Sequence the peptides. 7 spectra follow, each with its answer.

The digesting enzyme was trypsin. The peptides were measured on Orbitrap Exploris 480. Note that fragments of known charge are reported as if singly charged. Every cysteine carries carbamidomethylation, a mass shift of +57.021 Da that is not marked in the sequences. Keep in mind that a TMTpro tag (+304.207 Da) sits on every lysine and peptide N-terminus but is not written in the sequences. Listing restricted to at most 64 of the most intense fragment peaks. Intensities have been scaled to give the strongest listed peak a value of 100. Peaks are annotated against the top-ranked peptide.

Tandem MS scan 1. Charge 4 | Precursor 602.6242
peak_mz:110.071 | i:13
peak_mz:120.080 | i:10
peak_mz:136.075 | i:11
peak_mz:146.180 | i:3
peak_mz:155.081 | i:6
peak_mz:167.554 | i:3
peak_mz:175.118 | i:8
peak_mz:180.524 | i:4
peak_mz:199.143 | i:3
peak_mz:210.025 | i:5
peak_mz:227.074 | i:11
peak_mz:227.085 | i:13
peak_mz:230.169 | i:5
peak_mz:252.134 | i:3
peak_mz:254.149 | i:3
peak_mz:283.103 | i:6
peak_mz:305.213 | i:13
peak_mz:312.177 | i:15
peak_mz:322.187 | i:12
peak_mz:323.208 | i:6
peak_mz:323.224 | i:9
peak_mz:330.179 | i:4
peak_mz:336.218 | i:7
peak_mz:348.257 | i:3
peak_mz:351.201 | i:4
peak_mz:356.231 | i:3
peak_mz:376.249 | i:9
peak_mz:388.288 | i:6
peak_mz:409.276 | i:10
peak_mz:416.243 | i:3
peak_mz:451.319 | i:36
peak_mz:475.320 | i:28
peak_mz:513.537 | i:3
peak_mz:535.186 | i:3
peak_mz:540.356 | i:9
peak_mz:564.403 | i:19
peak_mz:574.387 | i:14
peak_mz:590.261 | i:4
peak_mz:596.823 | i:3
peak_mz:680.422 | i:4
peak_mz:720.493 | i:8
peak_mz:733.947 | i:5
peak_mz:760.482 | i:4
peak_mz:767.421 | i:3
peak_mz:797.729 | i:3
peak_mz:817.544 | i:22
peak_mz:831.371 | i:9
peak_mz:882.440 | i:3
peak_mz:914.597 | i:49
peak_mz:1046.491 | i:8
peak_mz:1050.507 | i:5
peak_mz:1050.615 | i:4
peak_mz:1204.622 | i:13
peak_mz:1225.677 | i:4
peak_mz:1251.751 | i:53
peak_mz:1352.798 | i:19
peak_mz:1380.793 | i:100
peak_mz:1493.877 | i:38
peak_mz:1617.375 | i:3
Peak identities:
m/z 155.081: int(PG)
m/z 252.134: int(PPG)
m/z 254.149: int(PGV)
m/z 305.213: tag ion
m/z 351.201: int(PPGV)
m/z 409.276: y5^2
m/z 451.319: y1
m/z 540.356: b4^2
m/z 564.403: y2
m/z 720.493: y4
m/z 817.544: y5
m/z 914.597: y6
m/z 1251.751: b6
m/z 1352.798: a7
m/z 1380.793: b7
m/z 1493.877: b8
Ranking:
  KLTQGDELPPGVIK (99%)
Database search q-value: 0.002; Residues whose order the peaks leave open: K1-Q4, G5-D6, G11-V12

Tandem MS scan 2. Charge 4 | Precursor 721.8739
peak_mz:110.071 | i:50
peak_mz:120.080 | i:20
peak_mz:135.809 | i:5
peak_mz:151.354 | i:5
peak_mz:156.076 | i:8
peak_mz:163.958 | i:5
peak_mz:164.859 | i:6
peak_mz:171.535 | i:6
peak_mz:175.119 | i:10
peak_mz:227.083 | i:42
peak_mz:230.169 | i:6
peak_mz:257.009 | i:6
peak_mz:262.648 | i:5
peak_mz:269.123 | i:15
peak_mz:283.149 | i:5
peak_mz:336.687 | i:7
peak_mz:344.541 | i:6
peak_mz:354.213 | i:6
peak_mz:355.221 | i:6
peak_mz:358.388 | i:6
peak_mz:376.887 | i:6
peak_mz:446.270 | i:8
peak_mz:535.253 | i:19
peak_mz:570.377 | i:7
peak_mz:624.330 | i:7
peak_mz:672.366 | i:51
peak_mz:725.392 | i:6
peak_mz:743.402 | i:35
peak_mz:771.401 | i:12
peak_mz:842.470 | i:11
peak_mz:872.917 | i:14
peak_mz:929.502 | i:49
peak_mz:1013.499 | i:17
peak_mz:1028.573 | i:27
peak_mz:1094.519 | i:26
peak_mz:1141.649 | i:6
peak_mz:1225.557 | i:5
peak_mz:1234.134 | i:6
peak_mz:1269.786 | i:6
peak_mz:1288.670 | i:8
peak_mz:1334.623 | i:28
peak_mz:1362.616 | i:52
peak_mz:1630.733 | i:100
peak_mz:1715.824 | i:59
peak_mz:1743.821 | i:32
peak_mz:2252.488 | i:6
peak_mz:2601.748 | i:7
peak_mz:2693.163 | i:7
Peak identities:
m/z 110.071: immonium H
m/z 120.080: immonium F
m/z 175.119: y1
m/z 269.123: int(PGN)
m/z 336.687: y6^2
m/z 446.270: y4
m/z 624.330: b3
m/z 672.366: y6
m/z 725.392: y7-18
m/z 743.402: y7
m/z 771.401: b4
m/z 842.470: y8
m/z 929.502: y9
m/z 1013.499: b16-17^2
m/z 1028.573: y10
m/z 1094.519: b7
m/z 1141.649: y11
m/z 1225.557: b8
m/z 1334.623: a9
m/z 1362.616: b9
m/z 1630.733: b12
m/z 1715.824: a13
m/z 1743.821: b13
Ranking:
  DGFFHADMHPGNILVSVAPETLGR (99%)
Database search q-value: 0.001; Residues whose order the peaks leave open: D1-F3, H5-D7, P10-N12, P19-E20, T21-G23

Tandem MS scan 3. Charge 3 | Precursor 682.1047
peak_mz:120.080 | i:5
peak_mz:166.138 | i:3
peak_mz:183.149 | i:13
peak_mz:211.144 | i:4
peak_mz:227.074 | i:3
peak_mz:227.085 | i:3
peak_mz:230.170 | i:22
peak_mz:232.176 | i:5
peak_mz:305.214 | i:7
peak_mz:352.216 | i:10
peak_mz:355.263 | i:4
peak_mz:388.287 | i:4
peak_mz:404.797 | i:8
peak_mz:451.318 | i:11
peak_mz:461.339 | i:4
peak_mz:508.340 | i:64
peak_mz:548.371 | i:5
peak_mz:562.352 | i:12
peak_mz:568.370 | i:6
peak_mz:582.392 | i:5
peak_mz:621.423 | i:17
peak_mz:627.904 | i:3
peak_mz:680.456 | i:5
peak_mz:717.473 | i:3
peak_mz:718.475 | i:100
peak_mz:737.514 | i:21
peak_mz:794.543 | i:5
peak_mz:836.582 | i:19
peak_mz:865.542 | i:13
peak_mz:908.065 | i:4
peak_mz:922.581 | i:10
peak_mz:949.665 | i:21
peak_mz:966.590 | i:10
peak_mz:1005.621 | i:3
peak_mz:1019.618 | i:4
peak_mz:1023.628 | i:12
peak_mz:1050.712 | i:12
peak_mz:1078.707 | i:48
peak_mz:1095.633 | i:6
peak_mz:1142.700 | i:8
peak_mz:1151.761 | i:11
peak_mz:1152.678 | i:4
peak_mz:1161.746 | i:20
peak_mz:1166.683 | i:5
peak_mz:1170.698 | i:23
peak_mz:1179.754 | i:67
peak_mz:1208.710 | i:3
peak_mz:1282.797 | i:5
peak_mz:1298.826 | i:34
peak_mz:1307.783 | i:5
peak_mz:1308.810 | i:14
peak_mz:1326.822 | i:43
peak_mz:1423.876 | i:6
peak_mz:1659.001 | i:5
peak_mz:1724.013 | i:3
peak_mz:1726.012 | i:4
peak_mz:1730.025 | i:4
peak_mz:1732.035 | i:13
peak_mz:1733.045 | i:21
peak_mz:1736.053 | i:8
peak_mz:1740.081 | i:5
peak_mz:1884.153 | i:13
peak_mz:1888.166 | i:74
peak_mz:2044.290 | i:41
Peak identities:
m/z 120.080: immonium F
m/z 183.149: int(PI-28)
m/z 211.144: int(PI)
m/z 305.214: tag ion
m/z 451.318: y1
m/z 508.340: y2
m/z 621.423: y3
m/z 718.475: y4
m/z 737.514: b1
m/z 836.582: b2
m/z 865.542: y5
m/z 949.665: b3
m/z 966.590: y6
m/z 1050.712: a4
m/z 1078.707: b4
m/z 1095.633: y7
m/z 1151.761: a5
m/z 1161.746: b5-18
m/z 1179.754: b5
m/z 1208.710: y8
m/z 1298.826: a6
m/z 1307.783: y9
m/z 1308.810: b6-18
m/z 1326.822: b6
m/z 1423.876: b7
m/z 2044.290: parent
Ranking:
  KVLETFPIGK (99%)
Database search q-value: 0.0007; Residues whose order the peaks leave open: none

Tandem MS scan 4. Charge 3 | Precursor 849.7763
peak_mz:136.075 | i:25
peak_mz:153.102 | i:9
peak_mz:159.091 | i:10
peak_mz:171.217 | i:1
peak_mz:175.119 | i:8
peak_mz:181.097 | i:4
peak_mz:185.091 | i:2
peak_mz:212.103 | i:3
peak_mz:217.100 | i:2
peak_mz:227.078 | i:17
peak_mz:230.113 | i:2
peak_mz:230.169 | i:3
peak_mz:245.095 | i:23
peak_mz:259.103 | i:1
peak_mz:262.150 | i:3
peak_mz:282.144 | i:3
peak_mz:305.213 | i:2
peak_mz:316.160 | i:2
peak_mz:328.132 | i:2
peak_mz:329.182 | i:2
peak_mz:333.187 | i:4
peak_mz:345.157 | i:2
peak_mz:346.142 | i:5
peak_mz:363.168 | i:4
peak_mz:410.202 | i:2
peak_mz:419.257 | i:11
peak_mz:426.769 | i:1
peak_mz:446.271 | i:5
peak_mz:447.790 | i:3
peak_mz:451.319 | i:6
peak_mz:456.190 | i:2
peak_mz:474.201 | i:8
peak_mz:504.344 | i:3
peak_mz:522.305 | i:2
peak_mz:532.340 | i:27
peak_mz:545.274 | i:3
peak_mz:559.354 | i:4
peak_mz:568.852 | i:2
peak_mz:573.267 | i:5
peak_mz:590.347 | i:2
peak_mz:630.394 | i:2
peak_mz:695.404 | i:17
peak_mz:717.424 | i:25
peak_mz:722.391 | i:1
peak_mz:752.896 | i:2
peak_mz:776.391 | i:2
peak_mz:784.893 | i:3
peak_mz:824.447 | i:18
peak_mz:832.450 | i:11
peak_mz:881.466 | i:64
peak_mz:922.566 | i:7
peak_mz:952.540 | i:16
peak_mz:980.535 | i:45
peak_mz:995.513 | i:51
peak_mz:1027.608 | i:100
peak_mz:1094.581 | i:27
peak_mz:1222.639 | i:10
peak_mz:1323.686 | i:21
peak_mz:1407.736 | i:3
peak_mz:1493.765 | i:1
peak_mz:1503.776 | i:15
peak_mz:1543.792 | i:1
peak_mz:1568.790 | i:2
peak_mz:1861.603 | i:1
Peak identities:
m/z 136.075: immonium Y
m/z 175.119: y1
m/z 212.103: int(TQ-18)
m/z 217.100: int(PM[Oxidation]-28)
m/z 230.113: int(TQ)
m/z 245.095: int(PM[Oxidation])
m/z 262.150: y2
m/z 305.213: tag ion
m/z 316.160: y3-17
m/z 328.132: int(PM[Oxidation]T-18)
m/z 329.182: int(TQV)
m/z 333.187: y3
m/z 346.142: int(PM[Oxidation]T)
m/z 419.257: b1
m/z 446.271: y4
m/z 474.201: int(PM[Oxidation]TQ)
m/z 504.344: a2
m/z 532.340: b2
m/z 559.354: y5
m/z 573.267: int(PM[Oxidation]TQV)
m/z 630.394: y6
m/z 695.404: b3
m/z 717.424: y7
m/z 824.447: b4
m/z 832.450: y8
m/z 881.466: b5
m/z 952.540: a6
m/z 980.535: b6
m/z 995.513: y9
m/z 1094.581: y10
m/z 1222.639: y11
m/z 1323.686: y12
m/z 1503.776: y14-64
Ranking:
  NLYEGVPM[Oxidation]TQVYDSAILASR (99%)
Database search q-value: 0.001; Residues whose order the peaks leave open: P7-M8

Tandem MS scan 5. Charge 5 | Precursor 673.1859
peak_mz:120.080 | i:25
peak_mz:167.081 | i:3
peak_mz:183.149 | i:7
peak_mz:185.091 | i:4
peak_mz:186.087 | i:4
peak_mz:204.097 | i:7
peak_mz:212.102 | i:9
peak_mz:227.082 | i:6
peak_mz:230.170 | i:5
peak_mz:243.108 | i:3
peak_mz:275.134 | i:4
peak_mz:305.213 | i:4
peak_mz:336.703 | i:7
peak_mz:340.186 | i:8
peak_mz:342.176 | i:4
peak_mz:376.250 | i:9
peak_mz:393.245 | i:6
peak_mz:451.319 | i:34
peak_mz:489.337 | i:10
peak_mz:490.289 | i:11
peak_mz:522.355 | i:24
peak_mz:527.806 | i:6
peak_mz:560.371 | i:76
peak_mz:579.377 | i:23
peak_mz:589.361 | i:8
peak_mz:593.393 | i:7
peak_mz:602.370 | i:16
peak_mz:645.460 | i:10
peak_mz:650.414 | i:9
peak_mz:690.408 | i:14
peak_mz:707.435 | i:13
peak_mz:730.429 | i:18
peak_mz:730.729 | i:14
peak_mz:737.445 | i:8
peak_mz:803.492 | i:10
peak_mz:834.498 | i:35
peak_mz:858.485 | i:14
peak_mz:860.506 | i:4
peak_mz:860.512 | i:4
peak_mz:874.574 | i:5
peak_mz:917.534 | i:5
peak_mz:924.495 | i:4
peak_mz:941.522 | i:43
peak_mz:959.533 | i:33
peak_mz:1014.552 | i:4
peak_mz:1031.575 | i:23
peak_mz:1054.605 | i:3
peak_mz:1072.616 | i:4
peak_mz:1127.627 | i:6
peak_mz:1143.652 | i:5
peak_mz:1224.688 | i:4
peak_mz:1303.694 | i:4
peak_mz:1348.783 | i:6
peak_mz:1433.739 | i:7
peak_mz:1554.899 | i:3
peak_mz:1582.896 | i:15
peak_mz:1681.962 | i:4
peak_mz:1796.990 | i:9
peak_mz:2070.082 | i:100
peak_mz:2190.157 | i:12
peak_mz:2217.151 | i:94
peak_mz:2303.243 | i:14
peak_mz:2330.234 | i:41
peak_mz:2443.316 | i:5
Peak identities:
m/z 120.080: immonium F
m/z 186.087: int(NA)
m/z 305.213: tag ion
m/z 451.319: y1
m/z 522.355: y2
m/z 593.393: y3
m/z 690.408: y4-17
m/z 707.435: y4
m/z 803.492: y5-17
m/z 874.574: b2
m/z 1348.783: b6
m/z 1554.899: a8
m/z 1582.896: b8
m/z 1681.962: b9
m/z 1796.990: b10
m/z 2070.082: b13
m/z 2217.151: b14
m/z 2330.234: b15
m/z 2443.316: b16
Ranking:
  HKPEFTPHVDTGDFIIVINAAK (99%)
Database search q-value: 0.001; Residues whose order the peaks leave open: H1-K2, P3-T6, P7-H8, T11-D13, V17-I18

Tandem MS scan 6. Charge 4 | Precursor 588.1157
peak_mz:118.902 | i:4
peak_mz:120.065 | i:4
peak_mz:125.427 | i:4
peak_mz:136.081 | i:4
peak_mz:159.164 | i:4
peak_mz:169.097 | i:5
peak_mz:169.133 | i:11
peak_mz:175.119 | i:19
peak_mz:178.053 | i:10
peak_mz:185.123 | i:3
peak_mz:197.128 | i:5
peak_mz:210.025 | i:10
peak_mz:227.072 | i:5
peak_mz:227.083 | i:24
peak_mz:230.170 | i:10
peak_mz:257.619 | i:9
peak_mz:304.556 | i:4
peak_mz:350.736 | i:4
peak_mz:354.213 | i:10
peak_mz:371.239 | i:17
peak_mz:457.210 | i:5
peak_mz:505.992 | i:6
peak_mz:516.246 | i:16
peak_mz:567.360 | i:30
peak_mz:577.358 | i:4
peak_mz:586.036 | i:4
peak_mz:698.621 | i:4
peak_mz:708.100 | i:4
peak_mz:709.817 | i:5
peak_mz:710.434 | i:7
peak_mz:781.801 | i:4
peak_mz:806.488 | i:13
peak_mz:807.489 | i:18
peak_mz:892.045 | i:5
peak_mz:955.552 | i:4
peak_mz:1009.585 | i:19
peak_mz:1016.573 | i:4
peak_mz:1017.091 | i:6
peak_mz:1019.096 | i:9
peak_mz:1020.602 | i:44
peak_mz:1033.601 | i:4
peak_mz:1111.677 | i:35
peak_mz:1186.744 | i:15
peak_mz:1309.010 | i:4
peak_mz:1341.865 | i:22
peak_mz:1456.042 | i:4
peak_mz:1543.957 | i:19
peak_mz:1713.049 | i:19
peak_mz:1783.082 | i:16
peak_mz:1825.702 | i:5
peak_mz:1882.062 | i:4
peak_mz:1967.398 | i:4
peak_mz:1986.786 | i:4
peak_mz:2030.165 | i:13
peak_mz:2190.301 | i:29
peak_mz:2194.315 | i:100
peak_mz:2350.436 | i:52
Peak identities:
m/z 175.119: y1
m/z 354.213: y3-17
m/z 371.239: y3
m/z 567.360: y5
m/z 806.488: y8
m/z 892.045: b9^2
m/z 1341.865: b4
m/z 1543.957: b6
m/z 1783.082: b9
Ranking:
  KKGDTTPAAPVPVR (90%)
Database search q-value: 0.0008; Residues whose order the peaks leave open: K1-D4, P7-A9, P10-V11, P12-V13

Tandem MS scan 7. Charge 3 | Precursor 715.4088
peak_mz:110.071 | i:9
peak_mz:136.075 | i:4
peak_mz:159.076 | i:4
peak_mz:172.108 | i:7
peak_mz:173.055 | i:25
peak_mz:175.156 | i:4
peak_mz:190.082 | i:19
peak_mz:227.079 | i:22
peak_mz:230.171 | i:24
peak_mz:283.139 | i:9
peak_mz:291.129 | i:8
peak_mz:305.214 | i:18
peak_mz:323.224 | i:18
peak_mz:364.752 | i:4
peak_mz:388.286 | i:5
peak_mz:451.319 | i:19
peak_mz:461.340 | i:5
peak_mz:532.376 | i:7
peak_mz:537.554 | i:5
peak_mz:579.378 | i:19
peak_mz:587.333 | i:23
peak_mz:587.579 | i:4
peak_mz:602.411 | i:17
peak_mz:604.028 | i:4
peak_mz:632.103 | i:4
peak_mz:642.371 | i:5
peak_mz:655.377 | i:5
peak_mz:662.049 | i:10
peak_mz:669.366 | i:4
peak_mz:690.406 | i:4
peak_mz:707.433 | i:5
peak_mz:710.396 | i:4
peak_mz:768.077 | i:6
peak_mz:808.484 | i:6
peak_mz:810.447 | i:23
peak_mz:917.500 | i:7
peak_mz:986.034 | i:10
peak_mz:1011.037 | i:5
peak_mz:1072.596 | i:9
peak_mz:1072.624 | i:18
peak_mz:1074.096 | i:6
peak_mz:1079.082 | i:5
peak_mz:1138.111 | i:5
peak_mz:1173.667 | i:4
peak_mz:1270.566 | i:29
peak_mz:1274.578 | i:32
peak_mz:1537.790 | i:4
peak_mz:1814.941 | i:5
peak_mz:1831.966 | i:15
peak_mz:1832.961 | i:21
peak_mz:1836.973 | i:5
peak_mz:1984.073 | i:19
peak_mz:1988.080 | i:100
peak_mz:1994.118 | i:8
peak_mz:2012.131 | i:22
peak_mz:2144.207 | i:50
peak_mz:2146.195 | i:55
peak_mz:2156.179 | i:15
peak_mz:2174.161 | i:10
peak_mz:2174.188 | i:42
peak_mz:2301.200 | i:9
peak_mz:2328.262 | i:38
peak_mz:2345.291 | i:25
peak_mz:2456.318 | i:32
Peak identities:
m/z 136.075: immonium Y
m/z 305.214: tag ion
m/z 451.319: y1
m/z 579.378: y3
m/z 587.333: b5^2
m/z 690.406: y4-17
m/z 707.433: y4
m/z 710.396: b7-18^2
m/z 808.484: y5
m/z 1072.596: y7
m/z 1072.624: b4
m/z 1173.667: b5
m/z 2144.207: parent
Ranking:
  GKYDTYTQGAK (90%)
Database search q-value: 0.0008; Residues whose order the peaks leave open: G1-D4, G9-A10